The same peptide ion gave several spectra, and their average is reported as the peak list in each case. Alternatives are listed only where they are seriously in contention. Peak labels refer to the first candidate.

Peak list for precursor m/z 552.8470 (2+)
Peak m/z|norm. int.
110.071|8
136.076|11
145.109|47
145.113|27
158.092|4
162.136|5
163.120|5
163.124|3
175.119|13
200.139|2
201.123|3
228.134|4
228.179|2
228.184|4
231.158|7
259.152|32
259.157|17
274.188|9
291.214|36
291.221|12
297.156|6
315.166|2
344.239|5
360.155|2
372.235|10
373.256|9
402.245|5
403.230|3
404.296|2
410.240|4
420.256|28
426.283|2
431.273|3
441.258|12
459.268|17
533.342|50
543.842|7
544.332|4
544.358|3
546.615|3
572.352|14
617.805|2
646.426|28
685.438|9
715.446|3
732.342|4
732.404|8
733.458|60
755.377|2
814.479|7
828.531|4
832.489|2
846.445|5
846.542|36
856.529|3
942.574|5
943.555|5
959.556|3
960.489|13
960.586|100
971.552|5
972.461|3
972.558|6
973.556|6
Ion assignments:
mz,ion
291.214,y1
420.256,y2
533.342,y3
646.426,y4
733.458,y5
846.542,y6
259.152,b1
372.235,b2
459.268,b3
572.352,b4
685.438,b5
814.479,b6
274.188,y1-NH3
402.245,y2-H2O
403.230,y2-NH3
715.446,y5-H2O
828.531,y6-H2O
441.258,b3-H2O
231.158,a1
344.239,a2
431.273,a3
544.358,a4
543.842,prec-H2O^2
544.332,prec-NH3^2
201.123,internal LS
145.109,cleaved tag
Ranking:
1) (+144.10)-NLSILEK(+144.10), probability 0.99
Mods: an iTRAQ 4-plex tag on the N-terminus and an iTRAQ 4-plex tag on K7
Calculated mass: 1103.6794 Da
Intensity explained: 58%
Order not fixed by the main ion series: none

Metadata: Species: Plasmodium falciparum. Dissociation method: HCD.